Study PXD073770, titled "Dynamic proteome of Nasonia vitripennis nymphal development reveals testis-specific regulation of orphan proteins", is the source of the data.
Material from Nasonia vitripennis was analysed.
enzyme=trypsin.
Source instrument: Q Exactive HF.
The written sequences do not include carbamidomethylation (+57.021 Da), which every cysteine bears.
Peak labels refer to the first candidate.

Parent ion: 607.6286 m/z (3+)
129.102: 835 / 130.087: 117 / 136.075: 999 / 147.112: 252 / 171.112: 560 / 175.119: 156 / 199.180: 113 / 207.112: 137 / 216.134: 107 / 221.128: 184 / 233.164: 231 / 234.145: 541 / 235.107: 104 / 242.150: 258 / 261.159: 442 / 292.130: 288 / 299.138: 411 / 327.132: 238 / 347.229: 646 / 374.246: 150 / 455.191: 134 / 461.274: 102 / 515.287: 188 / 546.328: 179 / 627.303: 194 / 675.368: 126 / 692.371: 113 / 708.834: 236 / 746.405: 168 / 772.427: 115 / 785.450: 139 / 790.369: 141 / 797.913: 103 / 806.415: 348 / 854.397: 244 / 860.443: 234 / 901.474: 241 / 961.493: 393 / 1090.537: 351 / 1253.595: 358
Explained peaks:
imm(Y)	136.075
y1-H2O	129.102
b2	171.112
int YY-CO	299.138
y9	961.493
y11	1253.595
y10	1090.537
int GAY	292.130
b3	242.150
y1	147.112
y15(2+)	854.397
int YY	327.132
y12(2+)	708.834
y8	860.443
y11(2+)	627.303
y5	546.328
y7	746.405
y13(2+)	790.369
int AY-CO	207.112
int GAYY	455.191
y6	675.368
y1-NH3	130.087
int AY	235.107
First choice: IGAYYYETNAEAKAEK
ID confidence: firm
PTMs: none; Formula: C82H121N19O28; Theoretical neutral mass: 1819.8628 Da; Error: +0.6 ppm; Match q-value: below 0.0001; Precursor neutral mass: 1819.864 Da; Order not fixed by the main ion series: A12-E15